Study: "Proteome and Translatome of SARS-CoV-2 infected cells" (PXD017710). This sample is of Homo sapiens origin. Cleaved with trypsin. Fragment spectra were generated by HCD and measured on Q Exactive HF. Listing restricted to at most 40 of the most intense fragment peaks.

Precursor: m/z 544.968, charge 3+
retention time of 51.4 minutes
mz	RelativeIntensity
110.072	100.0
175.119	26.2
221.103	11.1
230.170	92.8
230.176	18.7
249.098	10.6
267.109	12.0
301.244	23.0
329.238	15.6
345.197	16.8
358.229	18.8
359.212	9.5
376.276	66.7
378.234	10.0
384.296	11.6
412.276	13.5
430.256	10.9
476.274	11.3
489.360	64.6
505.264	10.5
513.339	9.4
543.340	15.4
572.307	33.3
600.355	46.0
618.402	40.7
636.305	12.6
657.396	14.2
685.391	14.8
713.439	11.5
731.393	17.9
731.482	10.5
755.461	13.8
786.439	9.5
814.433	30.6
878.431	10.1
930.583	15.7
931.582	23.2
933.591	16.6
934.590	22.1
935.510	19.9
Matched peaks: 110.072 -> Imm-H, 230.170 -> tag ion, 301.244 -> a_1, 329.238 -> b_1, 376.276 -> y_1, 378.234 -> y_4++, 412.276 -> b_2-CH4SO, 476.274 -> b_2, 489.360 -> y_2, 572.307 -> b_3-CH4SO, 618.402 -> y_3, 636.305 -> b_3, 685.391 -> b_4-CH4SO, 755.461 -> y_4, 814.433 -> b_5-CH4SO, 878.431 -> b_5
Match: (tmt)-VM(ox)C(cam)IEHEIK(tmt) 0.99
PTMs: a TMT 6/10/11-plex tag on the N-terminus, oxidation on M2, carbamidomethylation on C3 and a TMT 6/10/11-plex tag on K9
Calculated mass: 1631.8781 Da
Intensity explained: 59%
Cleavages seen: 7 of 8